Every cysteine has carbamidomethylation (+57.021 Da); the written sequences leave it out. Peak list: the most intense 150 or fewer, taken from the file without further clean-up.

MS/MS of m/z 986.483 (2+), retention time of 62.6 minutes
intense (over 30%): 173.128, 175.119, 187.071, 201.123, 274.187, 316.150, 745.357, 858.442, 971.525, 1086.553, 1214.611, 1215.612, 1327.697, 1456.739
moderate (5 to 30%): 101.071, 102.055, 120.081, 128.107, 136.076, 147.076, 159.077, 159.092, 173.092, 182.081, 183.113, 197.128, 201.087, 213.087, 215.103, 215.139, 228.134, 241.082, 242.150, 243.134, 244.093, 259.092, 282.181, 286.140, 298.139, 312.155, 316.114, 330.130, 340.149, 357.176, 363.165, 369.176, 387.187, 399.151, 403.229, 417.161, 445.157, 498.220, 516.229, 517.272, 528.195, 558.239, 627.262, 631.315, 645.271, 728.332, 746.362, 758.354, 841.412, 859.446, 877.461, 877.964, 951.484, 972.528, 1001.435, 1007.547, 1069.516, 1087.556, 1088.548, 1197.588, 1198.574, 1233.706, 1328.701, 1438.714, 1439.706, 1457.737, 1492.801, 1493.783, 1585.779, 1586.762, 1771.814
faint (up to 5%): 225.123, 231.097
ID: TVDAEELQDLLNNNEVR [high, 99%]
Chemical formula: C81H134N24O33 | Calculated monoisotopic mass: 1970.9545 Da | Share of listed intensity explained: 85% | Source protein: ATP-dependent zinc metalloprotease FtsH (ftsH, Q31RJ0) | Position in protein: 592-608 | Observed mass: 1970.951 Da | Termini: one end was not made by the enzyme | Order not shown by the fragments: T1-V2
Peak identities:
101.07 → immonium Q
102.06 → immonium E
159.08 → internal DA-CO
173.09 → internal AE-CO
173.13 → a2
175.12 → y1
183.11 → b2-H2O
187.07 → internal DA
201.09 → internal AE
201.12 → b2
215.10 → internal VD
215.14 → internal EL-CO
225.12 → internal EL-H2O
228.13 → internal LN
231.10 → internal EE-CO
241.08 → internal EE-H2O
242.15 → internal LQ
243.13 → internal EL
244.09 → internal QD
259.09 → internal EE
274.19 → y2
286.14 → internal VDA
298.14 → b3-H2O
316.11 → internal DAE
316.15 → b3
330.13 → internal AEE
357.18 → internal LQD
369.18 → b4-H2O
387.19 → b4
403.23 → y3
445.16 → internal DAEE
498.22 → b5-H2O
516.23 → b5
517.27 → y4
627.26 → b6-H2O
631.32 → y5
645.27 → b6
728.33 → y6-NH3
745.36 → y6
746.36 → y6 iso1
758.35 → b7
841.41 → y7-NH3
858.44 → y7
859.45 → y7 iso1
971.53 → y8
972.53 → y8 iso1
1001.44 → b9
1069.52 → y9-NH3
1086.55 → y9
1087.56 → y9 iso1
1197.59 → y10-NH3
1214.61 → y10
1215.61 → y10 iso1
1327.70 → y11
1328.70 → y11 iso1
1438.71 → y12-H2O
1439.71 → y12-NH3
1456.74 → y12
1457.74 → y12 iso1
1585.78 → y13

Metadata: Species: Synechococcus elongatus PCC 7942 = FACHB-805. Recorded for this sample: strain: PCC 7942; material: isolated thylakoid membranes; genotype: wild type; medium: BG11; treatment: growth light (40 µmol photons m-2 s-1); time: 14 days. The proteins were cleaved with trypsin. Run on Q Exactive.